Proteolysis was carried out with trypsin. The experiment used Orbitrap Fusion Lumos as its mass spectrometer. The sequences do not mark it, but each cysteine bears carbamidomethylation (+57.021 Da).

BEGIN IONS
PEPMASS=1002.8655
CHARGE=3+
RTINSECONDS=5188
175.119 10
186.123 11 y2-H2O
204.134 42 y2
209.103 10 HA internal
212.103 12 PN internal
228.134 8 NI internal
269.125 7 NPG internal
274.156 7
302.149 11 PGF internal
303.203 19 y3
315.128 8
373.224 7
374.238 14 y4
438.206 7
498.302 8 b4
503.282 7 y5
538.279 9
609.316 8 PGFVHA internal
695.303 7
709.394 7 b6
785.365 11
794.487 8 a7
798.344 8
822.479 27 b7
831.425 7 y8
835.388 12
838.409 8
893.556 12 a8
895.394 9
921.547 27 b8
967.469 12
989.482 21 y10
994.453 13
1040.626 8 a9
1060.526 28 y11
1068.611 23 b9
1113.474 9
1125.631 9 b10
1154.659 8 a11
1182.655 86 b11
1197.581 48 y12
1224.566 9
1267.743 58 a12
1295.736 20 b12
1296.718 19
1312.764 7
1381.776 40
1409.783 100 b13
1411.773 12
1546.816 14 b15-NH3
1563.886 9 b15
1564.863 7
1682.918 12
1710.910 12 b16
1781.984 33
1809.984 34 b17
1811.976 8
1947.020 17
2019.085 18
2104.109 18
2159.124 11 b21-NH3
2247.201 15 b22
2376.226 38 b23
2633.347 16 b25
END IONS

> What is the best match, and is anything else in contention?
#1 VLERPNIVFGGINPGFVHASAAEQEAVGK, confident, 99%

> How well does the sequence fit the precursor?
We calculate m/z 1002.8647, so the error is +0.8 ppm.

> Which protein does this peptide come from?
FAD-binding PCMH-type domain-containing protein (g.35130, A0A1B6GZG4, Cuerna arida), residues 477 to 505.